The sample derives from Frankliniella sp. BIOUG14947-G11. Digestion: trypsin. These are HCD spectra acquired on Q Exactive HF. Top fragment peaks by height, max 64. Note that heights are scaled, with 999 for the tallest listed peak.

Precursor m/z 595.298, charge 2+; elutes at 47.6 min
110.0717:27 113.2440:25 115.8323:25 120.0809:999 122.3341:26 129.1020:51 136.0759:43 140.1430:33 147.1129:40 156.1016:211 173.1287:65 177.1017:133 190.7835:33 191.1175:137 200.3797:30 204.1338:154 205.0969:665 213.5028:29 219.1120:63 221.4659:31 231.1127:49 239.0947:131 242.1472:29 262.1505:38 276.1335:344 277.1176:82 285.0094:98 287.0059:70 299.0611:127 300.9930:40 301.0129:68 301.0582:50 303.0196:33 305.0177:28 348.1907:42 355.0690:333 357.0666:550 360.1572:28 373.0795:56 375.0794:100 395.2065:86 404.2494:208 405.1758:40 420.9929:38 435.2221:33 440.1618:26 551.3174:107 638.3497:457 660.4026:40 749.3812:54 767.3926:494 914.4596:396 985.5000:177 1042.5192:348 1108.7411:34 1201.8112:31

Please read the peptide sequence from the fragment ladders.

Precursor record: m/z 595.298 | charge 2+ | neutral mass 1188.581 Da.

Stepping through the y ions from the C-terminus, beginning from water plus a proton (19.018):
y1 147.1129: +128.0951 = K
y2 204.1338: +57.0209 = G
y? 404.2494: +200.1156 = perhaps L/I + S, or T + V (order unknown)
y? 551.3174: +147.0680 = F
y? 638.3497: +87.0323 = S
y? 767.3926: +129.0429 = E
y? 914.4596: +147.0670 = F
y? 985.5000: +71.0404 = A
y? 1042.5192: +57.0192 = G
From: last y ion; to: whole peptide (MH+); difference: 147.07 = F

b ladder as read from the N-terminus, with a proton (1.007) as the base:
b2 205.0969: +204.0896 = perhaps F + G (order unknown)
b3 276.1335: +71.0366 = A

Reading, N- to C-terminus: FGAFESF[200.1156 Da]GK (unresolved stretches are given as masses).

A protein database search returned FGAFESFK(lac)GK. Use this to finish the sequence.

200.1156 = K(lac) (calculated 200.116)
The peptide's calculated mass is 1188.582 Da.

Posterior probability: 90%
Fragment ions: y1 (147.1129) | y2 (204.1338) | y3 (404.2494) | y4 (551.3174) | y5 (638.3497) | y6 (767.3926) | y7 (914.4596) | y8 (985.5000) | y9 (1042.5192) | b2 (205.0969) | b3 (276.1335) | y1-H2O (129.1020) | y6-H2O (749.3812) | a2 (177.1017) | int. AF-CO (191.1175) | int. AF (219.1120) | int. FE (277.1176) | int. FK(lac) (348.1907) | int. GAFE (405.1758) | int. SFK(lac) (435.2221) | immonium F (120.0809)